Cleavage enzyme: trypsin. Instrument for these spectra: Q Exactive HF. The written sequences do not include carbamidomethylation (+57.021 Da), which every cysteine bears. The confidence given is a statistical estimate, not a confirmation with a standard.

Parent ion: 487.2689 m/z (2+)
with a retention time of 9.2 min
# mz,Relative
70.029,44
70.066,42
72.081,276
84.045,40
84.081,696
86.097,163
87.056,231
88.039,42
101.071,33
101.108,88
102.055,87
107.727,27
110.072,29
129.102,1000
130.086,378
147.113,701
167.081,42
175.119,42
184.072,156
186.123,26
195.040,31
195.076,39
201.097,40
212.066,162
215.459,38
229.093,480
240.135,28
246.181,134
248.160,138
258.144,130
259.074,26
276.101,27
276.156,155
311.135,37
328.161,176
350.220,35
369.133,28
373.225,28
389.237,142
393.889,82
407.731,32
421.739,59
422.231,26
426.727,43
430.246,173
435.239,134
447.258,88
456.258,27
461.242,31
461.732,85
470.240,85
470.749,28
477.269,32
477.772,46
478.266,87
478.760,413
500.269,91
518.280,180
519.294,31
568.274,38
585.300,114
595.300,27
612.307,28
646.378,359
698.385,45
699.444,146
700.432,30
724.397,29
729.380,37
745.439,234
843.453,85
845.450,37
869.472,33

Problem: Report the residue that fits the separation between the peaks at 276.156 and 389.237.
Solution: The peaks are 113.081 apart, matching leucine or isoleucine (L/I) with residue mass 113.084.

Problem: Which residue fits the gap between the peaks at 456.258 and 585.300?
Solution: That is a gap of 129.042, so it matches glutamate (E) (residue mass 129.043).

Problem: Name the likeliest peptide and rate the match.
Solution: NNVKEIEK
Estimated confidence: 99%

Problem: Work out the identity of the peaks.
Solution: 129.10 [y1-H2O], 147.11 [y1], 84.08 [immonium K-NH3], 229.09 [b2], 478.76 [precursor-NH3++], 130.09 [y1-NH3], 646.38 [y5], 72.08 [immonium V], 745.44 [y6], 87.06 [a1], 518.28 [y4], 328.16 [b3], 430.25 [y7++], 86.10 [immonium L/I], 212.07 [b2-NH3], 276.16 [y2], 389.24 [y3], 258.14 [y2-H2O], 585.30 [b5], 500.27 [y4-H2O], 101.11 [immonium K], 478.27 [precursor-H2O++], 102.06 [immonium E], 421.74 [y7-NH3++], 698.39 [b6], 201.10 [a2], 84.05 [immonium E-H2O], 568.27 [b5-NH3], 311.14 [b3-NH3], 373.23 [y6++], 456.26 [b4]

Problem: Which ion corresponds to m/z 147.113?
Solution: Peak m/z 147.113 -> y1: the last residue (K), charge 1+.

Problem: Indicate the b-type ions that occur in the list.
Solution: b2, b3, b4, b5 and b6.